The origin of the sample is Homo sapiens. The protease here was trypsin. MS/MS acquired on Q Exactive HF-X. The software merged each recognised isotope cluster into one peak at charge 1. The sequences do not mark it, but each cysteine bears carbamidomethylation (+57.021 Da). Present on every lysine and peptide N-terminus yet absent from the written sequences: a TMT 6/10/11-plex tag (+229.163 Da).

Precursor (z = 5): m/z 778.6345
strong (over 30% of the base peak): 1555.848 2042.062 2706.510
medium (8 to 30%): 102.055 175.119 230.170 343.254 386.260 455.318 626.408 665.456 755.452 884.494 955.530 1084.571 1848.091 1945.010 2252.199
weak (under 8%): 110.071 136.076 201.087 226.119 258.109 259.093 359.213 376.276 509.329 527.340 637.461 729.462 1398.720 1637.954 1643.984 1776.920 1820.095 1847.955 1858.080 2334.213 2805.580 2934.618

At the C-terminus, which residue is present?
R = arginine.

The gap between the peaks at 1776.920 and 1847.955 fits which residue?
Gap of 71.035 observed, consistent with residue mass 71.037 for alanine (A).

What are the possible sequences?
LPSVEEAEVPKPLPPASKDEDEDIQSILR - 0.99

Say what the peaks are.
2706.510 y20; 2042.062 y16; 1945.010 y15; 755.452 b5; 884.494 b6; 1084.571 b8; 626.408 b4; 230.170 cleaved tag; 2252.199 y18; 455.318 int(PK); 102.055 E immonium; 665.456 int(PKPL); 955.530 b7; 343.254 b1; 175.119 y1; 1848.091 b13; 729.462 y6; 527.340 b3; 1637.954 b11; 201.087 int(EA); 259.093 int(EE); 2805.580 y21; 1847.955 y14; 2934.618 y22; 1820.095 a13; 1776.920 y13; 509.329 b3-H2O

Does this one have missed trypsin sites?
No cut occurred after K18, so the count is 1.

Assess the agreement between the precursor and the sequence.
From the calculated m/z, 778.6341, an error of +0.5 ppm follows.

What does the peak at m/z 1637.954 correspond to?
The ion b11 gives the peak at m/z 1637.954; it corresponds to the first 11 residues (LPSVEEAEVPK), charge 1+.